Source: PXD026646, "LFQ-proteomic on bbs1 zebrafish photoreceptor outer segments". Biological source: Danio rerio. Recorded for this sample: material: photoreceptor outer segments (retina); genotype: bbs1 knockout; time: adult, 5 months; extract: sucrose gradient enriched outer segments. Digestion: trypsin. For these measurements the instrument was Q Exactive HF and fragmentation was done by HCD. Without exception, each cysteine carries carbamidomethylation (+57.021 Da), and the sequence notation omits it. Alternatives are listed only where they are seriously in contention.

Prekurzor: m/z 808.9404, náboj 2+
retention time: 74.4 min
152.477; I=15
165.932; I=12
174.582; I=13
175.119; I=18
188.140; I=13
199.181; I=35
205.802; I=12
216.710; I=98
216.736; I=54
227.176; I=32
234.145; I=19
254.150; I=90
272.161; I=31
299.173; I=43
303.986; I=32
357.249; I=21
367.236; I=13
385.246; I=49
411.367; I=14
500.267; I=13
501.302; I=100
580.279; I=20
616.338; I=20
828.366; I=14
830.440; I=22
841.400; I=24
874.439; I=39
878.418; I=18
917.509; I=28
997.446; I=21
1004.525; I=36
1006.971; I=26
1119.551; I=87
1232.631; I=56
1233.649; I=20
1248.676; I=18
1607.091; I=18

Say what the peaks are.
199.181 -> int LL-CO; 227.176 -> int LL; 234.145 -> y2; 254.150 -> b3-H2O; 272.161 -> b3; 357.249 -> a4; 367.236 -> b4-H2O; 385.246 -> b4; 501.302 -> y5; 616.338 -> y6; 917.509 -> y9; 1004.525 -> y10; 1119.551 -> y11; 1232.631 -> y12

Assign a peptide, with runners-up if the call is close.
GTLLIDSSTIDPAVSK
Probability: 99%

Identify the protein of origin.
3-hydroxyisobutyrate dehydrogenase (hibadha, Q6DC72), residues 119 to 134.

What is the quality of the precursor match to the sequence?
The expected m/z is 808.9407, making the error -0.4 ppm.

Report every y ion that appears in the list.
y2, y5, y6, y9, y10, y11 and y12.